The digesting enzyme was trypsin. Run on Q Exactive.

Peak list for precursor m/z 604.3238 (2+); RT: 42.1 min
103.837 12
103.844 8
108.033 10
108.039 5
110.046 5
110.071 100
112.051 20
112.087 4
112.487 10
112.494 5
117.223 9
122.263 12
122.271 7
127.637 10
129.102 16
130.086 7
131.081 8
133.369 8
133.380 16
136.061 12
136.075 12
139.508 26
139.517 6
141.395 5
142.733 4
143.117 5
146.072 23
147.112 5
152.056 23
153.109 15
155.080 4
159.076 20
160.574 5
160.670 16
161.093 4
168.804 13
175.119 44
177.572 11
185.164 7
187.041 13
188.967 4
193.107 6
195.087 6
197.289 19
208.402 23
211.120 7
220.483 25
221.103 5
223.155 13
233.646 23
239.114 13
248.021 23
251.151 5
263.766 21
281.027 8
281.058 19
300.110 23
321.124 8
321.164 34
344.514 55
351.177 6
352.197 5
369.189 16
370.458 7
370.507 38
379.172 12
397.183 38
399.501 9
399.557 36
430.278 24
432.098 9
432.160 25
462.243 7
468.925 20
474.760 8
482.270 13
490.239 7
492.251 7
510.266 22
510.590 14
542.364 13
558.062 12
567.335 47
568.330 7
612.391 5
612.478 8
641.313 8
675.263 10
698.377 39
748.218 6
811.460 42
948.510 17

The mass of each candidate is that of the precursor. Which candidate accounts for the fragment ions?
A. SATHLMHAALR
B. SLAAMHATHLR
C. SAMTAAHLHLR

A, SATHLMHAALR.

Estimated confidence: 99%
Peak assignments: 110.071 -> imm. H; 567.335 -> y5; 175.119 -> y1; 811.460 -> y7; 698.377 -> y6; 397.183 -> b4; 430.278 -> y4; 510.266 -> b5; 159.076 -> b2; 948.510 -> y8; 369.189 -> a4; 482.270 -> a5; 379.172 -> b4-18; 131.081 -> a2; 474.760 -> y8^2; 641.313 -> b6; 492.251 -> b5-18; 352.197 -> internal-THL; 112.087 -> imm. R-17